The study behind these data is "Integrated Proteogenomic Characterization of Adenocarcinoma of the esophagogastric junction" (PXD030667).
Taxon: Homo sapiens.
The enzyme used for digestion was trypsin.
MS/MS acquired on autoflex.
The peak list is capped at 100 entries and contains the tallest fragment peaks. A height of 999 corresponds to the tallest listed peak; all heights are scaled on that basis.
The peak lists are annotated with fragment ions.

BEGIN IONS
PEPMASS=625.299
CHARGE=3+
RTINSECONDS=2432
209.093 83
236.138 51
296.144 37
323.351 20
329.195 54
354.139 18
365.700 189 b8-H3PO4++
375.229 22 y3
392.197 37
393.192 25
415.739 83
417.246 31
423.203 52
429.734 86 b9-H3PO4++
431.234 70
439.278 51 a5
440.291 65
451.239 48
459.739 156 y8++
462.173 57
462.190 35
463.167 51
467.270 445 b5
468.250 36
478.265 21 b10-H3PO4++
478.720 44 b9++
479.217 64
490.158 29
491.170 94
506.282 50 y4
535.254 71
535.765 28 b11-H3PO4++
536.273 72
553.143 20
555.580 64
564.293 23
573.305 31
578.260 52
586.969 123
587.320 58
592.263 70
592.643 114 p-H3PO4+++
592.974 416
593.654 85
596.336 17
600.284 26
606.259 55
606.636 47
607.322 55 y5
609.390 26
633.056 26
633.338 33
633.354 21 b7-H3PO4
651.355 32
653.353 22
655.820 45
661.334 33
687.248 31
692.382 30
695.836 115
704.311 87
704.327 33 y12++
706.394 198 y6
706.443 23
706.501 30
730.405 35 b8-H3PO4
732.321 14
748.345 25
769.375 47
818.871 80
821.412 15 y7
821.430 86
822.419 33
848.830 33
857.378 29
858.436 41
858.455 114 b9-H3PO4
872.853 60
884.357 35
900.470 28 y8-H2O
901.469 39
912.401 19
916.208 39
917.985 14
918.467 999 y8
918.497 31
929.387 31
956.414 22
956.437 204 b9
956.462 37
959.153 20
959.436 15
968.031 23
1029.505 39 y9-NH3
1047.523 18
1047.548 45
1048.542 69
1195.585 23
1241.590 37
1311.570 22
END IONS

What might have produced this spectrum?
RGPGVPS(ph)PQPDVTMLSR
Confidence in the match: 99%

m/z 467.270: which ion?
It is b5 at m/z 467.270: the first 5 residues (RGPGV), charge 1+.

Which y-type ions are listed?
y3, y4, y5, y6, y7, y8 and y12.

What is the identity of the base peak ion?
The peak at m/z 918.467 is y8: the last 8 residues (PDVTMLSR), charge 1+.

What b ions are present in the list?
b5 and b9.